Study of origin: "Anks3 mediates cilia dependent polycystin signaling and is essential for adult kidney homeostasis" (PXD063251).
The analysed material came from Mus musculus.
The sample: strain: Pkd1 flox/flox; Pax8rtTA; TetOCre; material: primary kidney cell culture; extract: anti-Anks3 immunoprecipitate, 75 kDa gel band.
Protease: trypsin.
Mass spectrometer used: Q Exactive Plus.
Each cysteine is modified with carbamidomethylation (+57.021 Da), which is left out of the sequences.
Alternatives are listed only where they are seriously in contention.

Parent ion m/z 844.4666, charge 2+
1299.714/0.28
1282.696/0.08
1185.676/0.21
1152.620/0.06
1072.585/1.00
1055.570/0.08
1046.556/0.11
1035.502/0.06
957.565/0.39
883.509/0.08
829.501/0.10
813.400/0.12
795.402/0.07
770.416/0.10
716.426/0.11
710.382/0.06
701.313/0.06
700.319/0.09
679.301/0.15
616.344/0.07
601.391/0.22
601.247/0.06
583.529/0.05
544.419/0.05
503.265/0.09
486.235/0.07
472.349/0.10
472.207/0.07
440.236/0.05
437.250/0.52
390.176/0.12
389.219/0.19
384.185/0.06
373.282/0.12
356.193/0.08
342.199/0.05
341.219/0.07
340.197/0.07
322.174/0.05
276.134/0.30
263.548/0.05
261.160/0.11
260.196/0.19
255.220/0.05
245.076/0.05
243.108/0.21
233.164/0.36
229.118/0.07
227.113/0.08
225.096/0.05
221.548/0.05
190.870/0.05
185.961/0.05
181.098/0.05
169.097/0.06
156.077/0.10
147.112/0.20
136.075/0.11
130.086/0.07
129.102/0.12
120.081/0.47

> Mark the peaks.
147.11: y_1
260.20: y_2
373.28: y_3
472.35: y_4
601.39: y_5
716.43: y_6
829.50: y_7
957.57: y_9
1072.59: y_10
1185.68: y_11
1299.71: y_12
261.16: b_2
389.22: b_3
503.27: b_4
616.34: b_5
129.10: y_1-H2O
130.09: y_1-NH3
883.51: y_8-NH3
1055.57: y_10-NH3
1282.70: y_12-NH3
486.24: b_4-NH3
233.16: a_2
229.12: internal LN(deam)
243.11: internal QN
245.08: internal DE
276.13: internal FQ
342.20: internal EVI
356.19: internal QNL
390.18: internal FQN
120.08: imm(F)

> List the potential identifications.
IFQNLN(deam)GALDEVILK (99%)

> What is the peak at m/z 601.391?
m/z 601.391, ion y_5, the last 5 residues (EVILK), charge 1+.

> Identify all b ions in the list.
b2, b3, b4 and b5.